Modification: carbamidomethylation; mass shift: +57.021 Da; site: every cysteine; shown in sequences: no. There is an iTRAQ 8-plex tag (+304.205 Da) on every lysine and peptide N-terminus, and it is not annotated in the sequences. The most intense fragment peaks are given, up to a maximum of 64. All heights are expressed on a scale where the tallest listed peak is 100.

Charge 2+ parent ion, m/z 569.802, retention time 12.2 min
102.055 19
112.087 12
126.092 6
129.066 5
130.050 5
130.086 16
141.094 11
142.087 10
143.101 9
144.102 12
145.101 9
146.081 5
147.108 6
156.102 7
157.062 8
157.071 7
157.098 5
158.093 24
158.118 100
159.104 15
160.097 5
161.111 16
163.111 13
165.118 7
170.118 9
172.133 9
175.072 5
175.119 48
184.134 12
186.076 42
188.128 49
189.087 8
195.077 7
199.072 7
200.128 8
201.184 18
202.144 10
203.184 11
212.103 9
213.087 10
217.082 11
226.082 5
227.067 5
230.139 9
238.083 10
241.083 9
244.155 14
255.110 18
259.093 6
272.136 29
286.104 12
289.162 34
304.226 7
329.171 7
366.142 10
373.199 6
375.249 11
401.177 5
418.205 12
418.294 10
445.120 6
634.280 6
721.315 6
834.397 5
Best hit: ISSEENR (0.99)
Modified residues: only the fixed ones
Calculated monoisotopic mass: 1137.5933 Da
Matched intensity: 24%
Precursor neutral mass: 1137.589 Da
Stretches of unproven order: S3-E4
Peak annotations:
175.119,y1 +R
289.162,y2 +N
418.205,y3 +E
634.280,y5 +SE
721.315,y6 +S
418.294,b1 +I
158.093,y1-NH3
272.136,y2-NH3
401.177,y3-NH3
102.055,Imm-E
112.087,Imm-R-NH3

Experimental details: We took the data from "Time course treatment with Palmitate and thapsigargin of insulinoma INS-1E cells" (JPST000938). Taxon: Rattus rattus. Conditions of this sample: material: INS-1E insulinoma cells; strain: INS-1E. The peptides result from digestion with trypsin. These are HCD spectra acquired on LTQ Orbitrap Velos.